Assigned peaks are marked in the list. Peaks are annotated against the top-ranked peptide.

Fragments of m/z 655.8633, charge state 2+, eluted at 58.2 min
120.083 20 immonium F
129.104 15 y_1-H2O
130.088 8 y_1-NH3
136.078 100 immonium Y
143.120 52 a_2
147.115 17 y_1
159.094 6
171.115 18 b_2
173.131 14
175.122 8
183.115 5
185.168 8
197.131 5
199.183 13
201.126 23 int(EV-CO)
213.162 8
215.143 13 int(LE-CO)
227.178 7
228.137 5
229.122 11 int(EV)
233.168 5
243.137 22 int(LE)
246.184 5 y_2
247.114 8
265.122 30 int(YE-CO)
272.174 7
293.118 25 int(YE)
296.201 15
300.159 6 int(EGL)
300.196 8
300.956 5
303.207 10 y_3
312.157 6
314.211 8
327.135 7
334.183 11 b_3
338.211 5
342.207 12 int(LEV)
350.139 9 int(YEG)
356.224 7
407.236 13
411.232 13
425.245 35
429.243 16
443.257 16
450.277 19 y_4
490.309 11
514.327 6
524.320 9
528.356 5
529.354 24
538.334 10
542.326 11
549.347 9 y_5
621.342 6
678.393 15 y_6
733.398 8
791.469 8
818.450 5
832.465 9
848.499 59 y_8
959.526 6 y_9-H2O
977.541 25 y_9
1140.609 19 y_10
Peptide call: GIYEGLEVFGVK
Probability: 99%
Formula: C62H95N13O18
Precursor error: +15.4 ppm
Explained intensity: 61%
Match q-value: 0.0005
From protein: ATP-dependent 6-phosphofructokinase (pfkA, A0A1D2KC71)
Residues: 27-38
Measured neutral mass: 1309.712 Da
Order taken from the database: G1-I2, G5-L6

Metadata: Sample conditions: material: bacterial cells; medium: meat simulation medium; time: exponential growth phase. Proteins were proteolysed with trypsin. Which instrument and fragmentation? Q Exactive HF-X and HCD.